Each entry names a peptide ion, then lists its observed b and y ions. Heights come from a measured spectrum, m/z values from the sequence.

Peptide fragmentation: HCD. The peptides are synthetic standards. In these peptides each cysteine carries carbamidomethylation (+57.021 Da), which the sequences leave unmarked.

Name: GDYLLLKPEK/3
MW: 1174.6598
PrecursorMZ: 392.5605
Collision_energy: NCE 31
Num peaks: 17
147.113 999 y(1)
173.056 398 b(2)
251.155 100 y(4)^2
276.155 74 y(2)
307.697 125 y(5)^2
336.119 114 b(3)
364.239 474 y(6)^2
373.208 801 y(3)
420.781 522 y(7)^2
449.203 8 b(4)
501.303 255 y(4)
502.313 492 y(8)^2
559.826 51 y(9)^2
562.287 5 b(5)
614.387 563 y(5)
727.471 793 y(6)
840.555 185 y(7)

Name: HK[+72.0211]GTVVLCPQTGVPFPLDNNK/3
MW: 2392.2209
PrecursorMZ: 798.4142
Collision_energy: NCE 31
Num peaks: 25
147.113 670 y(1)
261.156 92 y(2)
338.182 103 b(2)
350.685 167 y(6)^2
375.199 280 y(3)
404.240 35 b(7)^2
472.745 249 y(8)^2
496.251 16 b(4)
595.320 304 b(5)
603.310 43 y(5)
665.344 28 y(12)^2
675.845 149 b(12)^2
694.388 313 b(6)
700.362 801 y(6)
725.380 65 b(13)^2
793.885 24 y(14)^2
807.472 329 b(7)
847.431 146 y(7)
895.967 8 b(16)^2
944.484 999 y(8)
1043.552 32 y(9)
1100.573 127 y(10)
1350.683 18 b(12)
1426.733 120 y(13)
1449.752 42 b(13)

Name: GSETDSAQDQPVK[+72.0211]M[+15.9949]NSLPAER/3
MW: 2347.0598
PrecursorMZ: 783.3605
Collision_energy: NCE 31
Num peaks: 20
175.119 999 y(1)
304.162 174 y(2)
375.151 168 b(4)
375.199 92 y(3)
472.251 826 y(4)
567.285 447 y(9)^2
577.210 63 b(6)
585.336 261 y(5)
648.247 104 b(7)
665.345 588 y(11)^2
672.367 192 y(6)
776.306 21 b(8)
786.410 297 y(7)
886.436 98 y(15)^2
891.333 73 b(9)
1019.391 101 b(10)
1133.562 208 y(9)
1215.512 124 b(12)
1329.683 46 y(11)
1562.664 54 b(14)

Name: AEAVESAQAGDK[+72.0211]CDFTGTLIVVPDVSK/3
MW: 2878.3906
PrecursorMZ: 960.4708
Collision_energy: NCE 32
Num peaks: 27
147.113 62 y(1)
201.087 178 b(2)
234.145 86 y(2)
272.124 320 b(3)
333.213 96 y(3)
371.193 178 b(4)
448.240 54 y(4)
500.235 102 b(5)
545.293 999 y(5)
587.267 30 b(6)
644.361 295 y(6)
658.304 50 b(7)
743.430 355 y(7)
752.815 6 b(14)^2
786.363 94 b(8)
856.514 323 y(8)
857.400 130 b(9)
905.383 28 b(17)^2
914.421 23 b(10)
969.598 110 y(9)
1029.448 44 b(11)
1070.646 57 y(10)
1127.667 92 y(11)
1228.715 40 y(12)
1229.564 9 b(12)
1375.783 8 y(13)
1490.810 13 y(14)

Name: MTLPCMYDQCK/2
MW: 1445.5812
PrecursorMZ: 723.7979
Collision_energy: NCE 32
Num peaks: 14
147.113 999 y(1)
233.095 320 b(2)
307.143 149 y(2)
346.180 11 b(3)
435.202 177 y(3)
502.685 46 y(7)^2
550.229 92 y(4)
551.212 854 y(8)^2
607.754 10 y(9)^2
713.292 184 y(5)
844.333 211 y(6)
1004.363 120 y(7)
1101.416 447 y(8)
1214.500 99 y(9)

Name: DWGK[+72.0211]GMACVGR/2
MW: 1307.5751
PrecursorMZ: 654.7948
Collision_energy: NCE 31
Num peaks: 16
175.119 324 y(1)
232.140 539 y(2)
281.642 5 y(5)^2
302.114 999 b(2)
331.209 224 y(3)
359.135 180 b(3)
375.673 22 y(7)^2
489.694 10 b(8)^2
491.239 18 y(4)
504.242 103 y(9)^2
559.251 84 b(4)
616.273 93 b(5)
747.313 23 b(6)
750.339 526 y(7)
818.350 17 b(7)
1007.476 424 y(9)

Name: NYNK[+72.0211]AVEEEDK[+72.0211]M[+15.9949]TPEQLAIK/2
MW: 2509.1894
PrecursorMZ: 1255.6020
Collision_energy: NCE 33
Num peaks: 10
147.113 223 y(1)
278.114 541 b(2)
331.234 252 y(3)
392.156 235 b(3)
444.318 289 y(4)
592.273 630 b(4)
663.310 339 b(5)
798.472 999 y(7)
899.520 215 y(8)
1046.555 223 y(9)